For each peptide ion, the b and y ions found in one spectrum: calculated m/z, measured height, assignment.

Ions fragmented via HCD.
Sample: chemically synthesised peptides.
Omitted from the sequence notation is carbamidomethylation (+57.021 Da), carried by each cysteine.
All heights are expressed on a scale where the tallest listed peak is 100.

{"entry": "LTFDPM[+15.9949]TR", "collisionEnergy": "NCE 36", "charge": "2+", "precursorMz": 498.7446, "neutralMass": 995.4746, "MZ": [175.12, 215.14, 260.63, 276.17, 423.20, 520.25, 635.28, 782.35, 883.40], "int": [5, 17, 12, 4, 1, 100, 17, 15, 8], "ion": ["y1", "b2", "y4(2+)", "y2", "y3", "y4", "y5", "y6", "y7"]}

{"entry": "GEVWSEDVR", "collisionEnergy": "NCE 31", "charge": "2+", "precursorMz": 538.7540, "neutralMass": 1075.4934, "MZ": [175.12, 187.07, 274.19, 286.14, 389.21, 396.19, 445.72, 472.22, 518.26, 605.29, 791.37, 890.44], "int": [8, 48, 56, 12, 7, 3, 2, 5, 10, 81, 100, 22], "ion": ["y1", "b2", "y2", "b3", "y3", "y6(2+)", "y7(2+)", "b4", "y4", "y5", "y6", "y7"]}

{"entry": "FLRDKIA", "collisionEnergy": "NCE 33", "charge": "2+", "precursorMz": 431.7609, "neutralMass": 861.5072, "MZ": [203.14, 261.16, 330.70, 358.23, 387.24, 417.26, 532.29, 602.36, 660.38, 715.45, 773.47], "int": [8, 5, 8, 1, 46, 6, 13, 9, 100, 8, 3], "ion": ["y2", "b2", "b5(2+)", "y6(2+)", "b6(2+)", "b3", "b4", "y5", "b5", "y6", "b6"]}

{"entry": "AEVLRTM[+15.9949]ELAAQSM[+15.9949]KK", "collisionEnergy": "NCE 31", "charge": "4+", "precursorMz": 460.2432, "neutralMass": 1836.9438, "MZ": [147.11, 201.09, 255.14, 275.21, 300.16, 319.17, 354.69, 390.21, 409.22, 422.24, 446.75, 473.74, 475.91, 509.28, 511.27, 513.61, 530.28, 546.63, 589.64, 635.31, 637.33, 708.37, 713.36, 769.91, 779.41, 817.42, 892.49, 946.47], "int": [24, 100, 3, 9, 7, 7, 28, 27, 3, 9, 10, 1, 10, 37, 6, 31, 3, 64, 10, 3, 28, 63, 4, 13, 57, 3, 4, 1], "ion": ["y1", "b2", "y4(2+)", "y2", "b3", "y5(2+)", "y6(2+)", "y7(2+)", "b7(2+)", "y3", "y8(2+)", "b8(2+)", "y12(3+)", "y4", "y9(2+)", "y13(3+)", "b9(2+)", "y14(3+)", "y15(3+)", "y11(2+)", "y5", "y6", "y12(2+)", "y13(2+)", "y7", "b7", "y8", "b8"]}

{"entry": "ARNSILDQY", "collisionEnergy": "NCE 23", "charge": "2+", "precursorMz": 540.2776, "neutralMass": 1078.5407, "MZ": [182.08, 228.15, 271.66, 310.14, 328.20, 342.19, 385.71, 425.17, 429.22, 449.74, 538.25, 542.30, 651.33, 655.39, 770.42, 898.47], "int": [41, 2, 1, 21, 4, 1, 25, 18, 4, 29, 13, 60, 1, 100, 61, 61], "ion": ["y1", "b2", "b5(2+)", "y2", "b6(2+)", "b3", "b7(2+)", "y3", "b4", "b8(2+)", "y4", "b5", "y5", "b6", "b7", "b8"]}

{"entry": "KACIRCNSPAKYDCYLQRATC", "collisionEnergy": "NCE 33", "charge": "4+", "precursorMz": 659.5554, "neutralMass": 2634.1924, "MZ": [179.05, 200.14, 280.10, 318.15, 360.17, 452.22, 495.73, 507.23, 516.90, 522.25, 536.24, 544.26, 575.59, 579.78, 635.29, 643.83, 725.36, 739.33, 748.38, 759.35, 762.36, 782.87, 812.69, 819.72, 823.38, 836.37, 862.89, 911.44, 990.46, 1071.47, 1158.55, 1186.50, 1349.56], "int": [100, 9, 16, 4, 1, 3, 8, 19, 4, 9, 4, 4, 3, 20, 54, 13, 6, 4, 44, 5, 9, 5, 14, 5, 5, 20, 3, 23, 4, 15, 6, 9, 5], "ion": ["y1", "b2", "y2", "y5(2+)", "b3", "b7(2+)", "b8(2+)", "y4", "y12(3+)", "b13(3+)", "y8(2+)", "b9(2+)", "b14(3+)", "b10(2+)", "y5", "b11(2+)", "b12(2+)", "y11(2+)", "y6", "y18(3+)", "b18(3+)", "b13(2+)", "y19(3+)", "b20(3+)", "y13(2+)", "y20(3+)", "b14(2+)", "y7", "b8", "y8", "b10", "y9", "y10"]}

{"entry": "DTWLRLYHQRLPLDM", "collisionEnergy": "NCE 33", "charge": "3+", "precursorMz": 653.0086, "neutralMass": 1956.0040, "MZ": [150.06, 217.08, 265.09, 336.68, 403.16, 505.27, 543.28, 607.31, 672.35, 685.36, 721.39, 741.90, 744.41, 777.93, 785.43, 790.43, 846.97, 870.97, 872.47, 904.48, 921.50, 948.49, 1009.52, 1085.55], "int": [54, 18, 39, 3, 2, 11, 6, 5, 9, 41, 14, 27, 14, 31, 14, 3, 63, 47, 26, 100, 3, 24, 12, 5], "ion": ["y1", "b2", "y2", "b5(2+)", "b3", "y8(2+)", "b8(2+)", "b9(2+)", "b5", "b10(2+)", "y11(2+)", "b11(2+)", "y6", "y12(2+)", "b6", "b12(2+)", "b13(2+)", "y13(2+)", "y7", "b14(2+)", "y14(2+)", "b7", "y8", "b8"]}

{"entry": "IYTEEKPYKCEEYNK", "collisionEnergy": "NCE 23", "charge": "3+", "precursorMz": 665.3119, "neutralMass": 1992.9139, "MZ": [277.15, 378.20, 421.67, 424.22, 567.25, 615.78, 656.82, 679.82, 744.35, 808.87, 842.33, 859.39, 924.41, 940.92, 1230.55], "int": [21, 3, 2, 1, 3, 3, 2, 5, 6, 9, 3, 100, 2, 25, 2], "ion": ["b2", "b3", "y6(2+)", "y3", "y8(2+)", "y9(2+)", "b10(2+)", "y10(2+)", "y11(2+)", "y12(2+)", "y6", "y13(2+)", "b14(2+)", "y14(2+)", "y9"]}